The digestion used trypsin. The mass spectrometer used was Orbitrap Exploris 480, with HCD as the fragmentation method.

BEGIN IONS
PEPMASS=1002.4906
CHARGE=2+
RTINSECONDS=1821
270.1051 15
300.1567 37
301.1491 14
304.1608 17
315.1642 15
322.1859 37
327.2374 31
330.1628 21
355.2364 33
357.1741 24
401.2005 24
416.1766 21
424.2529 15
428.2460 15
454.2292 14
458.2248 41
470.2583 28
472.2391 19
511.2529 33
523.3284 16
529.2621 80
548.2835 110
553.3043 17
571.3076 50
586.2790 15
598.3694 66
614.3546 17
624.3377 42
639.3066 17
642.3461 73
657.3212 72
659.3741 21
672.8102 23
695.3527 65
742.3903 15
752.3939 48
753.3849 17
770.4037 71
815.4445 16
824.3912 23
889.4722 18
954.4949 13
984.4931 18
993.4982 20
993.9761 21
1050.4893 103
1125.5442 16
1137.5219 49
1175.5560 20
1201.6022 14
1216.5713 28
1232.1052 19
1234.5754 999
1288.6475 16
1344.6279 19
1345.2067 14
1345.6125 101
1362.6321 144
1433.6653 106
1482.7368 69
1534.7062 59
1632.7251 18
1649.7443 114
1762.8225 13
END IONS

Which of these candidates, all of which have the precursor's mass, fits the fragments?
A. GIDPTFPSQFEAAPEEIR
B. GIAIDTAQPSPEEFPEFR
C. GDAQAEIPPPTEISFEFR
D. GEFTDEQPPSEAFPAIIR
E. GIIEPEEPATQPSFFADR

Select B (GIAIDTAQPSPEEFPEFR). Matched b and y ions by option: 0 for A, 18 for B, 2 for C, 0 for D and 0 for E.

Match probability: 99%
Assigned peaks:
1234.5754,y10
1362.6321,y11
1649.7443,y14
548.2835,y4
1433.6653,y12
1050.4893,y8
1345.6125,y11-NH3
642.3461,b7
770.4037,b8
695.3527,y5
1534.7062,y13
571.3076,b6
1137.5219,y9
752.3939,b8-H2O
624.3377,b7-H2O
322.1859,y2
300.1567,int(AID)
355.2364,b4
327.2374,a4
470.2583,b5
1216.5713,y10-H2O
401.2005,int(AIDT)
672.8102,y11-H2O++
824.3912,y6
416.1766,int(DTAQ)
993.9761,precursor-NH3++
1344.6279,y11-H2O
1632.7251,y14-NH3
753.3849,b8-NH3
614.3546,a7
553.3043,b6-H2O
301.1491,int(TAQ)
954.4949,b10
1762.8225,y15